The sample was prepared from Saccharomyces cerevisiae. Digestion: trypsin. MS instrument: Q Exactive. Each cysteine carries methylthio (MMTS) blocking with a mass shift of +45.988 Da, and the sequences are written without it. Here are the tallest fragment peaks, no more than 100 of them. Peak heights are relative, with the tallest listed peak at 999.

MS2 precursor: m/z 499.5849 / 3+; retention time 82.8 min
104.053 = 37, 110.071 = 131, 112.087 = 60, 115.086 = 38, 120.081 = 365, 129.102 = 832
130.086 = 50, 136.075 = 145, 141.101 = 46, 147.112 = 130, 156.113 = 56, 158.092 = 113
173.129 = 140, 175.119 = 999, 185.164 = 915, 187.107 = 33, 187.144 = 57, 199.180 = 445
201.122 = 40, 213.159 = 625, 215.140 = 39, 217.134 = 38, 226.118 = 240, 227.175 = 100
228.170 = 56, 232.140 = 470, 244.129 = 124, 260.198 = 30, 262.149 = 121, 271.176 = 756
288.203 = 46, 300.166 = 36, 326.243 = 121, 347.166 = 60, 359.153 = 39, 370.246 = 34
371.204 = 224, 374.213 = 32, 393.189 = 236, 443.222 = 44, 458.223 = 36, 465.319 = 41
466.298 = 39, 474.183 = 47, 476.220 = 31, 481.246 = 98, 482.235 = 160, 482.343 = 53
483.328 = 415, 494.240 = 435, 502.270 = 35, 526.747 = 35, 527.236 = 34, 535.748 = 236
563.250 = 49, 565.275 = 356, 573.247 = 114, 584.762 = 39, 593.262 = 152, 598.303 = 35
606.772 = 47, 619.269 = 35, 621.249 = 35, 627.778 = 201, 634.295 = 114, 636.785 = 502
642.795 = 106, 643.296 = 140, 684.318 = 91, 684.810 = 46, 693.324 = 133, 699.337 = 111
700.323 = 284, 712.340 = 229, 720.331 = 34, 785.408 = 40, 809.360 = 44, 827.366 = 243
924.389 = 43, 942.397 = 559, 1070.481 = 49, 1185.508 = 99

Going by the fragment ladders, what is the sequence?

Taking the precursor at m/z 499.5849 with its charge of 3+, we get a neutral mass of 1495.733 Da.

The y series goes from the C-terminus, and its starting value is water plus a proton (19.018):
y1 175.119: +156.101 = R
y2 262.149: +87.030 = S
y3 393.189: +131.040 = M
y4 494.240: +101.051 = T
y5 565.275: +71.035 = A
y6 712.340: +147.065 = F
y7 827.366: +115.026 = D
y8 942.397: +115.031 = D
y9 1070.481: +128.084 = K
y10 1185.508: +115.027 = D
Gap between the last y ion and the whole peptide (MH+): 311.23 = a gap (residues unknown)

b ladder, starting at 1.007 for a proton, read from the N-terminus:
b2 213.159: +212.152 = maybe L/I + V; order not shown
b(n) 785.408: +572.249 = a gap (residues unknown)

Between the cleavages of b 213.159 and y 1185.508, by the precursor mass: 99.08 = V

Combined: (212.152 Da)VDKDDFATMSR. These steps give only the mass of each gap.

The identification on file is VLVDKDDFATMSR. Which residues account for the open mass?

- VL: calculated 212.152, observed 212.152
Calculated mass 1495.734 Da; observed 1495.733 Da.

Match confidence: confident, 99%
Fragment assignments: 175.119: y1 | 262.149: y2 | 393.189: y3 | 494.240: y4 | 565.275: y5 | 712.340: y6 | 827.366: y7 | 942.397: y8 | 1070.481: y9 | 535.748: y9++ | 1185.508: y10 | 593.262: y10++ | 642.795: y11++ | 699.337: y12++ | 213.159: b2 | 785.408: b7 | 158.092: y1-NH3 | 476.220: y4-H2O | 809.360: y7-H2O | 924.389: y8-H2O | 526.747: y9-H2O++ | 527.236: y9-NH3++ | 458.223: b8-NH3++ | 185.164: a2 | 244.129: DK internal | 359.153: DKD internal | 474.183: DKDD internal | 104.053: immonium M | 112.087: immonium R-NH3 | 120.081: immonium F | 643.296: y11++ isotope